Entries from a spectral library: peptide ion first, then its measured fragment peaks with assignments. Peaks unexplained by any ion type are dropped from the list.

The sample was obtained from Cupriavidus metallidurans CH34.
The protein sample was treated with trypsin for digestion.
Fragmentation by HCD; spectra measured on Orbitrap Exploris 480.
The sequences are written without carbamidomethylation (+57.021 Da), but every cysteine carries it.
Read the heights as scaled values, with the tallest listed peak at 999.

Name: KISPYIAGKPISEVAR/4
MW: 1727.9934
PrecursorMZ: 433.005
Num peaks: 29
157.133 40 IA-CO internal
175.119 131 y1
183.149 105 PI-CO internal
185.091 42 SP internal
185.129 52 IA internal
186.123 385 GK internal
211.144 50 PI internal
229.131 32 y2-NH3
233.128 49 PY-CO internal
242.187 27 b2
246.156 56 y2
257.161 60 AGK internal
261.122 72 PY internal
298.176 29 ISP internal
329.219 75 b3
345.225 88 y3
348.155 47 SPY internal
386.220 112 y7++
426.268 87 b4
450.269 40 y8++
474.270 55 y4
514.300 58 y10++
561.296 211 y5
589.335 229 b5
674.384 100 y6
702.420 46 b6
753.428 43 y7-H2O
771.435 999 y7
956.548 26 y9
P(correct): 0.99

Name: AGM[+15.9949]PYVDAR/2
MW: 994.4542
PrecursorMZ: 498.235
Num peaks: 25
104.053 36 imm(M)
112.088 22 imm(R-NH3)
129.066 50 b2
136.076 83 imm(Y)
158.093 25 y1-NH3
175.119 188 y1
205.064 31 GM[+15.9949] internal
212.103 139 b3-CH4SO
229.128 44 y2-NH3
233.128 110 PY-CO internal
246.156 713 y2
258.093 18 b3-H2O
261.123 119 PY internal
276.101 137 b3
344.158 21 y3-NH3
360.193 19 PYV internal
360.689 93 y6++
361.185 85 y3
460.255 91 y4
466.236 87 p-CH4SO++
475.221 52 PYVD internal
623.316 131 y5
686.311 77 b7-CH4SO
703.337 41 y6-NH3
720.366 999 y6
P(correct): 0.99

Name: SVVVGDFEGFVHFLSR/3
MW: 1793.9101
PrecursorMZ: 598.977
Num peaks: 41
159.077 32 EG-CO internal
159.113 999 a2
169.097 72 b2-H2O
171.149 322 VV-CO internal
173.128 33 LS-CO internal
175.119 98 y1
187.073 32 EG internal
187.107 664 b2
199.144 118 VV internal
201.123 35 LS internal
205.099 32 GF internal
233.165 31 FL-CO internal
235.107 101 DF-CO internal
249.125 31 FE-CO internal
261.160 42 FL internal
262.151 90 y2
263.102 31 DF internal
272.124 71 VGD internal
277.118 80 FE internal
285.134 47 HF internal
286.176 205 b3
320.126 72 GDF internal
330.187 101 y5++
334.139 56 FEG internal
375.236 103 y3
449.164 37 GDFE internal
481.761 104 y8++
522.304 186 y4
537.276 40 y9-H2O++
546.283 42 y9++
619.817 120 y10++
659.362 365 y5
705.838 99 y12++
755.389 44 y13++
758.434 204 y6
905.499 109 y7
962.521 411 y8
1073.557 47 y9-H2O
1091.562 216 y9
1238.637 66 y10
1410.671 124 y12
P(correct): 0.99

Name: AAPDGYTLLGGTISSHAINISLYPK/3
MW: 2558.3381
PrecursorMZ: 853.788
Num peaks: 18
226.155 127 y2-H2O
244.165 999 y2
270.108 334 PDG internal
407.230 211 y3
607.345 85 y5
647.302 119 PDGYTL internal
806.427 119 y23+++
829.451 220 y16++
834.468 91 y7
885.994 169 y17++
942.518 74 y18++
947.561 96 y8
993.054 88 y19++
1018.594 122 y9
1155.644 97 y10
1242.674 84 y11
1329.713 166 y12
1657.882 93 y16
P(correct): 0.99

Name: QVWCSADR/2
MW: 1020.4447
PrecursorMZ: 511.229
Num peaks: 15
112.087 131 imm(R-NH3)
133.043 113 imm(C(cam))
158.092 162 y1-NH3
159.092 643 imm(W)
175.119 842 y1
200.139 572 a2
210.123 263 b2-H2O
228.134 126 b2
389.153 87 y6-NH3++
397.185 91 b3-NH3
448.213 448 y4
502.222 191 p-H2O++
608.245 607 y5
794.324 999 y6
893.393 96 y7
P(correct): 0.99